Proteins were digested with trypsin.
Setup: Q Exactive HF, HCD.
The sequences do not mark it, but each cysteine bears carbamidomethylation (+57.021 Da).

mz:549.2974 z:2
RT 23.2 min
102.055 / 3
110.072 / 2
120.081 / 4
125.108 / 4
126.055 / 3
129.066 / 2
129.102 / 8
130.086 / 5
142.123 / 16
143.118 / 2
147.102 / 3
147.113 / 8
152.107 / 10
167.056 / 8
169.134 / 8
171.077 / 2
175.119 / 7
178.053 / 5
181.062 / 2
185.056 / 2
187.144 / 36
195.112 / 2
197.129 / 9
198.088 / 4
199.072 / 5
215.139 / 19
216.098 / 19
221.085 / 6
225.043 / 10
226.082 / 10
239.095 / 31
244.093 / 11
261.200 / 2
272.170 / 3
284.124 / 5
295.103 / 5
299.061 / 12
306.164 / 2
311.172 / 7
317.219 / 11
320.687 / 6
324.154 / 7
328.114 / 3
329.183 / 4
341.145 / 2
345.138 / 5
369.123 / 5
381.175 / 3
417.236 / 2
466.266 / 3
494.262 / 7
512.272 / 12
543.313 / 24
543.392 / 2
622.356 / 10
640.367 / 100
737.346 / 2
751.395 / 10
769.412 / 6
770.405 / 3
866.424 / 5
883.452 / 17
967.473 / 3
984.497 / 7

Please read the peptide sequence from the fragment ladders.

The precursor's neutral mass is 1096.580 Da, given m/z 549.2974 and charge 2+.

Series: y; read from: C-terminus; start: water plus a proton (19.018):
y1 147.113: +128.095 = K
y3 317.219: +170.106 = a gap, perhaps A + V, or G + L/I
y5 543.313: +226.094 = a gap, perhaps E + P
y6 640.367: +97.054 = P
y7 769.412: +129.045 = E
y8 883.452: +114.040 = N
y9 984.497: +101.045 = T
Difference between MH+ and the last y ion: 113.09 = L/I

Take a proton (1.007) as the start and read the b series from the N-terminus:
b2 215.139: +214.132 = a gap, perhaps L/I + T
b3 329.183: +114.044 = N

Partial sequence: LTNEP<gap 226.094><gap 170.106>K. Leu and Ile weigh the same, so both are written L.

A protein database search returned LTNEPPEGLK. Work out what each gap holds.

PE weighs 226.095, for the gap of 226.094.
GL weighs 170.106, for the gap of 170.106.
Total: 1096.576 Da calculated, 1096.580 Da from the precursor.

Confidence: 0.99
Ions assigned:
immonium E: 102.06
y1-H2O: 129.10
y1-NH3: 130.09
y1: 147.11
a2: 187.14
PP internal: 195.11
b2-H2O: 197.13
TN-H2O internal: 198.09
b2: 215.14
TN internal: 216.10
NE-H2O internal: 226.08
NE internal: 244.09
PEG internal: 284.12
b3-H2O: 311.17
y3: 317.22
y6^2: 320.69
EPP internal: 324.15
b3: 329.18
NEP internal: 341.15
TNE internal: 345.14
PPEG internal: 381.18
PPEGL internal: 494.26
y5: 543.31
y6-H2O: 622.36
y6: 640.37
y7-H2O: 751.40
y7: 769.41
y8-NH3: 866.42
y8: 883.45
y9-NH3: 967.47
y9: 984.50